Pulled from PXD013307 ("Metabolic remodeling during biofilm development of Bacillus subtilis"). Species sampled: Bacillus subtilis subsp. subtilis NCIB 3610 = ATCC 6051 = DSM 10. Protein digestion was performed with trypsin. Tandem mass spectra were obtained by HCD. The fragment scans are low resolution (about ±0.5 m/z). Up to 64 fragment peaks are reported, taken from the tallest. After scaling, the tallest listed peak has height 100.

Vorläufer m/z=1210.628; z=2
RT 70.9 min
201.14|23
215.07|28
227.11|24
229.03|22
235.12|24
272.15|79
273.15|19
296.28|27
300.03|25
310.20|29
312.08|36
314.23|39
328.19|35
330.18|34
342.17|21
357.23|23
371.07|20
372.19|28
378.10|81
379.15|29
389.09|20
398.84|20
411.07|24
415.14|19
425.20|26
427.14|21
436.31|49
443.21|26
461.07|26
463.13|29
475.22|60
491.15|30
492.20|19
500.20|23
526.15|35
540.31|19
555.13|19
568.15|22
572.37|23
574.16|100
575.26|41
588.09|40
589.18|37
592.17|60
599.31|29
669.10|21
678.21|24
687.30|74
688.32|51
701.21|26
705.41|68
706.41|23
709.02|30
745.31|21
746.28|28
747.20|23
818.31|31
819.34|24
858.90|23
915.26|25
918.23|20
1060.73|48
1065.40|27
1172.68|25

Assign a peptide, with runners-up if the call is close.
VYDITIIGGGPVGLFTAFYGGM[Oxidation]R (confidence 0.90)

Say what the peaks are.
  436.31 y4
  599.31 y5
  746.28 y6
  918.23 y8
  1065.40 y9
  378.10 b3
  491.15 b4
  592.17 b5
  705.41 b6
  818.31 b7
  574.16 b5-18
  687.30 b6-18
  235.12 a2
  463.13 a4
  575.26 b5-18 isotope
  706.41 b6 isotope

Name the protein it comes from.
Ferredoxin--NADP reductase 2 (yumC, O05268), residues 7 to 29.

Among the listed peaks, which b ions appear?
b3, b4, b5, b6 and b7.

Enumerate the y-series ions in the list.
y4, y5, y6, y8 and y9.